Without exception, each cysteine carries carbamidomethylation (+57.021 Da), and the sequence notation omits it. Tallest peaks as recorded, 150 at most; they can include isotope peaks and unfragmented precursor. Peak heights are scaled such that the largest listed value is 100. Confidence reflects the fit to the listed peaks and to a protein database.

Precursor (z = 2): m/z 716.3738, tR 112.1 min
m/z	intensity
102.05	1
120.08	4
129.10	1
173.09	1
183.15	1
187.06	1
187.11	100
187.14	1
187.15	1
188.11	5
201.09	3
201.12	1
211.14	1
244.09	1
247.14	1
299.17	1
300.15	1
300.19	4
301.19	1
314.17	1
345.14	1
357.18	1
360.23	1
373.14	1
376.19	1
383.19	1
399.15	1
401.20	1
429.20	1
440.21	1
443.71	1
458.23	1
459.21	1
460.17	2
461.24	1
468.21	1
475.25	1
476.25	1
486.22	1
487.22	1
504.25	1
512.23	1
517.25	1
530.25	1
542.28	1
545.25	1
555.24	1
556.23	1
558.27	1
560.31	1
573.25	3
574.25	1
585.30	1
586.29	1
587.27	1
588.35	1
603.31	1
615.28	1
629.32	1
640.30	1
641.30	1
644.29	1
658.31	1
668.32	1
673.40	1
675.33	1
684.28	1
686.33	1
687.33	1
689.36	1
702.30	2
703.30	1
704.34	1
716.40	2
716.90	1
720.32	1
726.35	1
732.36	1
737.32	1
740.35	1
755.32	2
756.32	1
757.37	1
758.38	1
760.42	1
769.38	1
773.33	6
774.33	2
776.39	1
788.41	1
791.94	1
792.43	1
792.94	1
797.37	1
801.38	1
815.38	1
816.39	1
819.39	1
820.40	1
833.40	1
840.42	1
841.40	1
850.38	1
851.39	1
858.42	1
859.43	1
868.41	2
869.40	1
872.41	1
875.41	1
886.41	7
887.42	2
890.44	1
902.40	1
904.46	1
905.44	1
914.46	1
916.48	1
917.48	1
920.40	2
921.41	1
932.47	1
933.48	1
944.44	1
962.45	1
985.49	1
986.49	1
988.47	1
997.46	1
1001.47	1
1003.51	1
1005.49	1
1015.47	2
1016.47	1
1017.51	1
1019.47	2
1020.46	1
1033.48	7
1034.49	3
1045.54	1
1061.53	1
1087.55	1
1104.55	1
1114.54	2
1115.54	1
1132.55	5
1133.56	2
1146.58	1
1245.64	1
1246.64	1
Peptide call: AELSEQDIFVIPA - 99%
Modifications: none
Formula: C65H102N14O22
Monoisotopic mass: 1430.7293 Da
Mass error: +2.6 ppm
Backbone bonds with an ion: 10 of 12
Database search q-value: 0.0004
Peptide ends: one end was not made by the enzyme
Order taken from the database: A1-E2, P12-A13
Fragment ions:
102.05 immonium E
120.08 immonium F
173.09 a2+
183.15 internal IP-CO
187.11 y2+
188.11 y2+ iso1
201.09 b2+
201.12 internal LS
211.14 internal IP
244.09 internal QD
247.14 internal FV
300.19 y3+
301.19 y3+ iso1
314.17 b3+
345.14 internal SEQ
357.18 internal QDI
360.23 internal IFV
373.14 internal EQD
376.19 internal DIF
383.19 b4-H2O+
401.20 b4+
458.23 internal LSEQ
460.17 internal SEQD
475.25 internal DIFV
486.22 internal EQDI
504.25 internal QDIF
512.23 b5-H2O+
530.25 b5+
658.31 b6+
755.32 b7-H2O+
756.32 b7-H2O+ iso1
773.33 b7+
774.33 b7+ iso1
858.42 a8+
859.43 a8+ iso1
868.41 b8-H2O+
886.41 b8+
887.42 b8+ iso1
1005.49 a9+
1015.47 b9-H2O+
1016.47 b9-H2O+ iso1
1033.48 b9+
1034.49 b9+ iso1
1104.55 a10+
1114.54 b10-H2O+
1115.54 b10-H2O+ iso1
1132.55 b10+
1133.56 b10+ iso1
1245.64 b11+
1246.64 b11+ iso1

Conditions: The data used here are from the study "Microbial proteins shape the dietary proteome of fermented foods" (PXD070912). Sample details: material: tempeh; extract: SDS lysate, S-Trap tryptic peptides. The digestion used trypsin. The measurements used Orbitrap Exploris 480 as the mass spectrometer and HCD for fragmentation.